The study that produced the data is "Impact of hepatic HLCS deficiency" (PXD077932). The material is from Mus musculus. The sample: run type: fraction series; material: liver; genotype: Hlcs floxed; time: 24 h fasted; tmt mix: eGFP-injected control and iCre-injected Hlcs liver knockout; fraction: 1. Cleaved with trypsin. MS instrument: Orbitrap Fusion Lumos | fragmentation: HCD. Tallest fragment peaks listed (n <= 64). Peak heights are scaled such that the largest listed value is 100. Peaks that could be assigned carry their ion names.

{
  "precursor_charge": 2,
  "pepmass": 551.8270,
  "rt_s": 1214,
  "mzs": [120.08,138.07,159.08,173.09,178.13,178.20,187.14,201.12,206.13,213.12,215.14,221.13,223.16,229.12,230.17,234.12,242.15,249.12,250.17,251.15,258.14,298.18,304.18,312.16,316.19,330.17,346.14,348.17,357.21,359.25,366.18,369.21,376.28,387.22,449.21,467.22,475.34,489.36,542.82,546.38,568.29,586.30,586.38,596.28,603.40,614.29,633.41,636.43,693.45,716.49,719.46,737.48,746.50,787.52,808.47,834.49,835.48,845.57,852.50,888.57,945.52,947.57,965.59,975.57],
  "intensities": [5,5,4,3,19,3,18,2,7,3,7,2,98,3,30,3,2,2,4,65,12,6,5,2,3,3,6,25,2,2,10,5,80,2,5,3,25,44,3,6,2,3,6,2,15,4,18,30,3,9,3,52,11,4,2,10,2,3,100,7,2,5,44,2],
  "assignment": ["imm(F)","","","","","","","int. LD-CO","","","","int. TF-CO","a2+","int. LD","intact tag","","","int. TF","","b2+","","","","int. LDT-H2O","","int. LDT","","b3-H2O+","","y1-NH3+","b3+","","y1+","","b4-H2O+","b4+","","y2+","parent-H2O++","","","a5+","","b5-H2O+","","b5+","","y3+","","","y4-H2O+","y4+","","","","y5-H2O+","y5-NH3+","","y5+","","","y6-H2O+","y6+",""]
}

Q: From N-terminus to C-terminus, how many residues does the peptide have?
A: 7 residues long.

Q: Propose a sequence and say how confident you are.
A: HLDTFLK(+229.16)
Match confidence: high
Competing matches: none in contention

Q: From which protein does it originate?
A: Thiopurine S-methyltransferase (Tpmt, O55060), residues 47 to 53.

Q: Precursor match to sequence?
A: That is an error of +0.8 ppm, since the calculated m/z is 551.8265.

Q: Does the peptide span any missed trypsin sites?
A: Zero.